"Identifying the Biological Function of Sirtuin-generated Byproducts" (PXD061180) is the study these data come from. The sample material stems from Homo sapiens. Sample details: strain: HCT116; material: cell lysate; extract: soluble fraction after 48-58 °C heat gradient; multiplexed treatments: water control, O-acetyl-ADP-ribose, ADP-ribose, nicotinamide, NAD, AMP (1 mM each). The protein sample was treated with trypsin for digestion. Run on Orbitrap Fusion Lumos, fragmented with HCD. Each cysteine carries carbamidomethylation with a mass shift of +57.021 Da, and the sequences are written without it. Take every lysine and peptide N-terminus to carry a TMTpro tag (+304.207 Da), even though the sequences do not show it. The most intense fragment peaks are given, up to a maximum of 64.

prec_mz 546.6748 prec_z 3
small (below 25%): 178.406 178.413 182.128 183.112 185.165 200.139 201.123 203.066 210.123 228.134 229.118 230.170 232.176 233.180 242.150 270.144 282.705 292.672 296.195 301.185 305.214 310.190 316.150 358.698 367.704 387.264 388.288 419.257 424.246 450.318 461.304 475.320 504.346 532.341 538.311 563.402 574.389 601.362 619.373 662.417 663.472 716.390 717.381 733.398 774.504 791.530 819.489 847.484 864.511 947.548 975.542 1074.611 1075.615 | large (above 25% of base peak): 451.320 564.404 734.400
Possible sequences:
- NLSDLQVIK (firm, 99%)
PTMs: only the fixed ones
Chemical formula: C61[13C]14H130N14[15N]4O21
Monoisotopic mass: 1637.0009 Da
Intensity explained: 85%
Bond coverage: 8 of 8
Source protein: Alanyl-tRNA editing protein Aarsd1 (AARSD1, Q9BTE6)
Protein positions: 216-224
Species: Homo sapiens
Termini: one end was not made by the enzyme
Residues the ladder does not order: none
Ions assigned:
* 451.32 = y1
* 564.40 = y2
* 282.71 = y2 2+
* 663.47 = y3
* 791.53 = y4
* 419.26 = b1
* 532.34 = b2
* 619.37 = b3
* 734.40 = b4
* 847.48 = b5
* 975.54 = b6
* 1074.61 = b7
* 774.50 = y4-NH3
* 601.36 = b3-H2O
* 716.39 = b4-H2O
* 717.38 = b4-NH3
* 504.35 = a2
* 819.49 = a5
* 947.55 = a6
* 183.11 = internal LS-H2O
* 200.14 = internal QV-CO
* 201.12 = internal LS
* 203.07 = internal SD
* 228.13 = internal QV
* 229.12 = internal DL
* 242.15 = internal LQ
* 316.15 = internal LSD
* 305.21 = intact tag
* 1075.62 = b7 isotope